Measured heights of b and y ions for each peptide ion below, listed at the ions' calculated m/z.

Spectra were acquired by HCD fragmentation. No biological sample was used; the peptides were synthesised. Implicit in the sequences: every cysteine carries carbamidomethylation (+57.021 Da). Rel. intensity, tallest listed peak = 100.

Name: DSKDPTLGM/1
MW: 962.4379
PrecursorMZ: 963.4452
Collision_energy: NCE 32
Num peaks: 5
320.164 22 y3
331.161 14 b3
446.188 78 b4
518.264 100 y5
757.373 46 b7

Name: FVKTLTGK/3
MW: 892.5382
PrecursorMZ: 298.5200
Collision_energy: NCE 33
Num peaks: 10
147.113 46 y1
204.134 96 y2
247.144 5 b2
305.182 100 y3
324.208 5 y6^2
375.239 2 b3
418.266 19 y4
476.287 11 b4
519.314 51 y5
647.409 16 y6

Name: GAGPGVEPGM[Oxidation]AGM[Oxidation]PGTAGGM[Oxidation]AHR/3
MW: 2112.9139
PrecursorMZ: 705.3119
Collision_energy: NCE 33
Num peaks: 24
129.066 11 b2
175.119 24 y1
186.087 12 b3
283.140 17 b4
312.178 13 y2
322.650 5 y6^2
340.162 11 b5
358.169 12 y7^2
437.203 7 y9^2
439.230 35 b6
485.730 77 y10^2
568.273 28 b7
587.272 8 y5
644.293 54 y6
715.330 47 y7
722.347 8 b9
773.832 61 y16^2
816.378 25 y8
838.353 10 y17^2
869.382 24 b10
873.400 54 y9
970.452 100 y10
997.441 19 b12
1144.476 9 b13

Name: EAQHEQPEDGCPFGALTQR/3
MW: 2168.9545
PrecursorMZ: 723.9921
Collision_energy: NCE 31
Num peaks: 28
175.119 5 y1
201.087 3 b2
303.178 2 y2
329.146 1 b3
404.225 9 y3
445.248 53 y8^2
466.204 6 b4
475.204 3 b8^2
517.309 12 y4
525.263 3 y9^2
532.718 3 b9^2
561.228 4 b10^2
588.346 9 y5
595.247 10 b5
641.244 5 b11^2
645.368 53 y6
723.306 36 b6
763.304 1 b13^2
792.436 25 y7
820.358 2 b7
827.334 1 b15^2
889.489 100 y8
949.401 7 b8
1049.520 2 y9
1064.428 5 b9
1106.541 4 y10
1121.449 9 b10
1281.480 16 b11